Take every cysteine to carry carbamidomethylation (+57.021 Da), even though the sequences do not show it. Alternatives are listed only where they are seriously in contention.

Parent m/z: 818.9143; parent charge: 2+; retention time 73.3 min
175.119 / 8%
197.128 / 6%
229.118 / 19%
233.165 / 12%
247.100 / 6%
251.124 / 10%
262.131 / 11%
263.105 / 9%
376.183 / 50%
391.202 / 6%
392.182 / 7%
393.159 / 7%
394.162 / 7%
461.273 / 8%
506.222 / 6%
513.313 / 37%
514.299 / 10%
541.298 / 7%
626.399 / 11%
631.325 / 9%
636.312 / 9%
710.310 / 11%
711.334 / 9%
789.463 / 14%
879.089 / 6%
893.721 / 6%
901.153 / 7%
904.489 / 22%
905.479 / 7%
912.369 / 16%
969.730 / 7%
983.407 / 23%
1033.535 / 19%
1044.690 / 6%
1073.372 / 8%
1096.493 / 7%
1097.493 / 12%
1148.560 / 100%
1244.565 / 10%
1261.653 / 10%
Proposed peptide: IDFIN(+0.98)EDYLPIQR (firm, 99%)
Molecular formula: C75H113N17O24
Calculated mass: 1635.8144 Da
Cleavages seen: 9 of 12
From protein: Acetyl-CoA carboxylase ACC1 (ACC1, S8FE00)
Taxon: Toxoplasma gondii
Neutral mass: 1635.814 Da
Stretches of unproven order: I1-D2, P10-Q12
Assigned peaks: 1148.560 [y9], 376.183 [b3], 513.313 [y4], 904.489 [y7], 1033.535 [y8], 229.118 [b2], 789.463 [y6], 626.399 [y5], 1261.653 [y10], 631.325 [y10 2+], 263.105 [int(DF)], 175.119 [y1], 392.182 [int(DYL)]

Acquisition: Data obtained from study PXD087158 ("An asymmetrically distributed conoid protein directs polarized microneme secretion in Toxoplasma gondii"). The material is from Toxoplasma gondii ME49. Biotinylated proteins enriched on streptavidin magnetic beads, separated by SDS-PAGE, in-gel reduced, alkylated and trypsin-digested; peptides analysed by LC-MS/MS on Orbitrap Astral and Orbitrap Eclipse. Sample details: extract: streptavidin enrichment of biotinylated proteins, in-gel tryptic digest. Digestion was done with trypsin.